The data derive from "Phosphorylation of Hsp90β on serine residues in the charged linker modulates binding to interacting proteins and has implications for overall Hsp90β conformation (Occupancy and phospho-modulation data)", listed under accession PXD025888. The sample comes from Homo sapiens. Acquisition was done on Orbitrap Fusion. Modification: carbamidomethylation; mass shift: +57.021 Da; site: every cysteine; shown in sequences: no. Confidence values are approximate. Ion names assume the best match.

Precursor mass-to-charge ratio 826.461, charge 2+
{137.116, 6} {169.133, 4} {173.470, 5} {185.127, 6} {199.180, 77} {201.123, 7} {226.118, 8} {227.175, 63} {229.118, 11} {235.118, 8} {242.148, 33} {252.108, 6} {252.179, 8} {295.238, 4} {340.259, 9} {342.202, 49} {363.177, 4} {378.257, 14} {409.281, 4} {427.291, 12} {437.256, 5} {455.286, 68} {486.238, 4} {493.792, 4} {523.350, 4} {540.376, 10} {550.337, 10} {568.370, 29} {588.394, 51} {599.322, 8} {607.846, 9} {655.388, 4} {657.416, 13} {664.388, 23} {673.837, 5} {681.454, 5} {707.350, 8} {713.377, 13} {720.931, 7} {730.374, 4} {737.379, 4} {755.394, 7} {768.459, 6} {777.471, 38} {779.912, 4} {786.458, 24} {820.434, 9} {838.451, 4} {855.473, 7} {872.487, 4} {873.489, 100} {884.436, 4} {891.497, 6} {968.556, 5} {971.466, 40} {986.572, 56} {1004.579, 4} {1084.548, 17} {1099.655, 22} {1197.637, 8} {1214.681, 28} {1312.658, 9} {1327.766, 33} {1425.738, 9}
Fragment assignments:
185.13  y1 +R(+10)
242.15  y2 +G
378.26  y3 +K(+8)
588.39  y5 +PI
755.39  y6 +S(ph)
884.44  y7 +E
971.47  y8 +S
486.24  y8²⁺
1084.55  y9 +I
1197.64  y10 +L
599.32  y10²⁺
1312.66  y11 +D
1425.74  y12 +L
713.38  y12²⁺
227.18  b2 +II
340.26  b3 +L
455.29  b4 +D
568.37  b5 +L
681.45  b6 +I
657.42  y6-H3PO4
737.38  y6-H2O
786.46  y7-H3PO4
873.49  y8-H3PO4
986.57  y9-H3PO4
493.79  y9-H3PO4²⁺
1099.66  y10-H3PO4
550.34  y10-H3PO4²⁺
1214.68  y11-H3PO4
607.85  y11-H3PO4²⁺
1327.77  y12-H3PO4
664.39  y12-H3PO4²⁺
720.93  y13-H3PO4²⁺
199.18  a2
427.29  a4
540.38  a5
777.47  p-H3PO4²⁺
201.12  int. IS
229.12  int. LD
342.20  int. ILD
Putative peptide: IILDLISES(ph)PIK(+8)GR(+10)
Chance of being right: 0.99
PTMs: phosphorylation on S9, a heavy SILAC label on K12 and a heavy SILAC label on R14
Explained intensity: 87%
Bonds covered: 11 of 13
From protein: Heterogeneous nuclear ribonucleoprotein K (HNRNPK, P61978)
Stretches of unproven order: P10-I11